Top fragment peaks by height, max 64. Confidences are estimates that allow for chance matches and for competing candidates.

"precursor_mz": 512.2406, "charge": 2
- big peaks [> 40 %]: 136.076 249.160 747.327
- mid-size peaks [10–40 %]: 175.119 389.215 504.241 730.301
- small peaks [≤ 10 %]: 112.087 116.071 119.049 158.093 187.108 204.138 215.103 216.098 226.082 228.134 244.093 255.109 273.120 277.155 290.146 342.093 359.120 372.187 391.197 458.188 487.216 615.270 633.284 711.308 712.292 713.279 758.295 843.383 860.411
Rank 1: YINEDVDR (secure, 99%)
Error: -0.2 ppm
Share of listed intensity explained: 95%
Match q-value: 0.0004
Explained peaks: 112.087 (imm. R-NH3); 136.076 (imm. Y); 158.093 (y1-NH3); 175.119 (y1); 187.108 (internal DV-CO); 215.103 (internal DV); 216.098 (internal NE-CO); 226.082 (internal NE-H2O); 228.134 (internal IN); 244.093 (internal NE); 249.160 (a2); 273.120 (y2-NH3); 277.155 (b2); 290.146 (y2); 359.120 (internal NED); 372.187 (y3-NH3); 389.215 (y3); 391.197 (b3); 458.188 (internal NEDV); 487.216 (y4-NH3); 504.241 (y4); 615.270 (y5-H2O); 633.284 (y5); 730.301 (y6-NH3); 747.327 (y6); 843.383 (y7-NH3); 860.411 (y7)

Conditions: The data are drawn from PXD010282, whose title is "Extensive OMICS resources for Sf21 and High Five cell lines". The study's record names Spodoptera frugiperda and Trichoplusia ni. Proteins were cut into peptides with trypsin. Where isotope peaks gave a fragment's charge, it was converted to its singly charged m/z.